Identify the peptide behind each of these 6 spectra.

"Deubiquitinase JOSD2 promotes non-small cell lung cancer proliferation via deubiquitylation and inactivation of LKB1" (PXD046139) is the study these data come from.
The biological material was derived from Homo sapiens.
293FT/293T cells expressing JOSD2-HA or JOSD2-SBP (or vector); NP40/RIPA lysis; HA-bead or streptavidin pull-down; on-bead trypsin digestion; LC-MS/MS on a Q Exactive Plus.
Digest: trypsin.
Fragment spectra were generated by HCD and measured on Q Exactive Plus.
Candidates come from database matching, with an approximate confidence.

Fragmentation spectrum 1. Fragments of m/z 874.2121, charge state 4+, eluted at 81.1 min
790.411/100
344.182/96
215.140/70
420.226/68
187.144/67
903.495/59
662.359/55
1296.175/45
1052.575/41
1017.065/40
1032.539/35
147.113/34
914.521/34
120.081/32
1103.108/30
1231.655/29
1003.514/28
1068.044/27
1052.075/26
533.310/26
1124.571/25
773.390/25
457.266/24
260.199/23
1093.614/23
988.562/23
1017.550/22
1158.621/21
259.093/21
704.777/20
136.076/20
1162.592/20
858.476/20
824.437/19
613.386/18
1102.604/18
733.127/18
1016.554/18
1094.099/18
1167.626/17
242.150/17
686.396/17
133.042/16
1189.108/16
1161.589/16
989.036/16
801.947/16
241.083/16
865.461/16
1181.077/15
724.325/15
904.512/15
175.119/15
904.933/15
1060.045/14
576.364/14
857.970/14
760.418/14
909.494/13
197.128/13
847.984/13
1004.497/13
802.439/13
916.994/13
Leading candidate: TLEIPLPNRPHWFLLFGATEEEIQEIC[Carbamidomethyl]LK, very strong, 99%
Modified residues: carbamidomethylation on C27
Calculated monoisotopic mass: 3492.8115 Da
Bonds covered: 17 of 28
Precursor neutral mass: 3492.819 Da
Residues the ladder does not order: T1-L2, P5-L14, F16-G17
Assigned peaks: y1 at 147.11, y2 at 260.20, y3 at 420.23, y4 at 533.31, y5 at 662.36, y6 at 790.41, y7 at 903.50, y8 at 1032.54, y9 at 1161.59, b2 at 215.14, b3 at 344.18, b4 at 457.27, b14^2+ at 857.97, b15^2+ at 914.52, b17^2+ at 1016.55, b18^2+ at 1052.08, b19^2+ at 1102.60, b21^2+ at 1231.66, b22^2+ at 1296.18, y6-NH3 at 773.39, b2-H2O at 197.13, b19-H2O^2+ at 1093.61, b19-NH3^2+ at 1094.10, b20-NH3^2+ at 1158.62, a2 at 187.14, EE-H2O internal at 241.08, IQ internal at 242.15, EE internal at 259.09, imm(F) at 120.08, imm(C(cam)) at 133.04, b14^2+ M+1 at 858.48, b18^2+ M+1 at 1052.58, b19^2+ M+1 at 1103.11, y9 M+1 at 1162.59

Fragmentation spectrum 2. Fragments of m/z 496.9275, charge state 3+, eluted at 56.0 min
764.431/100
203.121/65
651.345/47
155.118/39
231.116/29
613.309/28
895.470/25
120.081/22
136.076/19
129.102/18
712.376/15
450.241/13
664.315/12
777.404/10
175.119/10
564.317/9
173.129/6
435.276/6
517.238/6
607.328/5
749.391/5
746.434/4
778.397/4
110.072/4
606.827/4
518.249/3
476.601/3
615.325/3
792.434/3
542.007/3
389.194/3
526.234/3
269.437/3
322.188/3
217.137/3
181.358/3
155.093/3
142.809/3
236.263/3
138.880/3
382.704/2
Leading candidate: KLDC[Carbamidomethyl]FLVYFQR, very strong, 99%
Modified residues: carbamidomethylation on C4
Calculated monoisotopic mass: 1487.7595 Da
Bonds covered: 6 of 10
Precursor neutral mass: 1487.761 Da
Residues the ladder does not order: K1-C4, F9-Q10
Assigned peaks: y1 at 175.12, y3 at 450.24, y4 at 613.31, y5 at 712.38, b4 at 517.24, b5 at 664.32, b6 at 777.40, b6^2+ at 389.19, imm(F) at 120.08, imm(Y) at 136.08

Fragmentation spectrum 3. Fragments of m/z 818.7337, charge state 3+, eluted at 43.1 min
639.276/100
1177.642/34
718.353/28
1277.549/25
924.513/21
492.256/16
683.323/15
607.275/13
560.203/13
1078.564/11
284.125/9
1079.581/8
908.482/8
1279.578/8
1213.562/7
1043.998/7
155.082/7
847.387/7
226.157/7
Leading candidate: KIPLEDEVPGVPGEM[Oxidation]EPEPGYR, strong, 90%
Modified residues: oxidation on M15
Calculated monoisotopic mass: 2453.1784 Da
Bonds covered: 6 of 21
Precursor neutral mass: 2453.179 Da
Residues the ladder does not order: K1-V8, P9-G10, P12-M15, P17-E18, P19-R22
Assigned peaks: y4 at 492.26, y6 at 718.35, y7 at 847.39, y11 at 1277.55, y11^2+ at 639.28, b8 at 924.51, b10 at 1078.56, b11 at 1177.64, y11-CH4SO^2+ at 607.28, PG internal at 155.08, PGE internal at 284.13, PGEM[Oxidation]E internal at 560.20, PLEDEV internal at 683.32

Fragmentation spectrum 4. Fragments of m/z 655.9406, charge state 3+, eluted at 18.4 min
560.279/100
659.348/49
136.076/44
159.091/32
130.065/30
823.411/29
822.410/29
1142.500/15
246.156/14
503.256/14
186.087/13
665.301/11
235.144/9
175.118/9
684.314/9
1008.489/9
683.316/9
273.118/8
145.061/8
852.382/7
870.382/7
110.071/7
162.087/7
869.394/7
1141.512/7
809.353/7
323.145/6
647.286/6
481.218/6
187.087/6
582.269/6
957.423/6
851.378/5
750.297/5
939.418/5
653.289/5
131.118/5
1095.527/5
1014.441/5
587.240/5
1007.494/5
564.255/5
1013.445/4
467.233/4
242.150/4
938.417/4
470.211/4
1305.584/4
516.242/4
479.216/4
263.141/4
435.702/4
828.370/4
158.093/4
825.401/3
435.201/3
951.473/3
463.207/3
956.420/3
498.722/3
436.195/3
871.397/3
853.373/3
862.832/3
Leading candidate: LQTEAQEDDWYDC[Carbamidomethyl]HR, strong, 90%
Modified residues: carbamidomethylation on C13
Calculated monoisotopic mass: 1964.7959 Da
Bonds covered: 4 of 14
Precursor neutral mass: 1964.800 Da
Residues the ladder does not order: L1-Q2, T3-W10, D12-H14
Assigned peaks: y1 at 175.12, y4 at 587.24, y5 at 750.30, y13^2+ at 862.83, b2 at 242.15, y1-NH3 at 158.09, imm(H) at 110.07, imm(Y) at 136.08, imm(W) at 159.09

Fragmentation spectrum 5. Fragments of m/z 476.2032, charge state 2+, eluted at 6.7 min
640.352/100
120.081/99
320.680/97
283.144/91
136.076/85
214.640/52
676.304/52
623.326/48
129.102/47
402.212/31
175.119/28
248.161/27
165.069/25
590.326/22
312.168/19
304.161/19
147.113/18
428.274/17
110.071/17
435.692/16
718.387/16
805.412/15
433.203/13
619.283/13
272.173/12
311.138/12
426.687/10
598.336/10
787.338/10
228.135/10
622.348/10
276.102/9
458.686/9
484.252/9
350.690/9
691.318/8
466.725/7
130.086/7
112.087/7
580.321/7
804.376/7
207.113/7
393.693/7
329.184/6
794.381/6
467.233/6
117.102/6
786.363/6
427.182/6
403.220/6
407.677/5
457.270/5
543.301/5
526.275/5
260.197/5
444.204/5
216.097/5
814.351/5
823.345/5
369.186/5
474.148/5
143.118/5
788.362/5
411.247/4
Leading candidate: M[Oxidation]QGWEER, strong, 90%
Modified residues: oxidation on M1
Calculated monoisotopic mass: 950.3916 Da
Bonds covered: 5 of 6
Precursor neutral mass: 950.392 Da
Residues the ladder does not order: M1-Q2
Assigned peaks: y1 at 175.12, y2 at 304.16, y3 at 433.20, y4 at 619.28, y5 at 676.30, b2 at 276.10, y6-NH3 at 787.34, precursor-CH4SO^2+ at 444.20, imm(R-NH3) at 112.09

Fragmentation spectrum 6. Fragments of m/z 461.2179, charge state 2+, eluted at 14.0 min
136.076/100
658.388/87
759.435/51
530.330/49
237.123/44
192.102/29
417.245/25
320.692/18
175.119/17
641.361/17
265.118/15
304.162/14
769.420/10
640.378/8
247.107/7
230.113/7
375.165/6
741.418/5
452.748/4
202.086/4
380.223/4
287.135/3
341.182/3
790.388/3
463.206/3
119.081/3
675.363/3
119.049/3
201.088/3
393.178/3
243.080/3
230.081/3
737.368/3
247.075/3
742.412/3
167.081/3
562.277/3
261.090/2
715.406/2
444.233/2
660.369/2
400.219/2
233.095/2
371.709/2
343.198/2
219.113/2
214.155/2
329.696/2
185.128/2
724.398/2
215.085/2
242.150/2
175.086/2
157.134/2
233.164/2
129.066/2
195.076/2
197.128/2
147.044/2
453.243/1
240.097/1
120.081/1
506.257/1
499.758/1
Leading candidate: MDLVC[Carbamidomethyl]QR, strong, 90%
Modified residues: carbamidomethylation on C5
Calculated monoisotopic mass: 920.4208 Da
Bonds covered: 5 of 6
Precursor neutral mass: 920.421 Da
Residues the ladder does not order: C5-Q6
Assigned peaks: y1 at 175.12, y3 at 463.21, y4 at 562.28, y5 at 675.36, y6 at 790.39, b2 at 247.08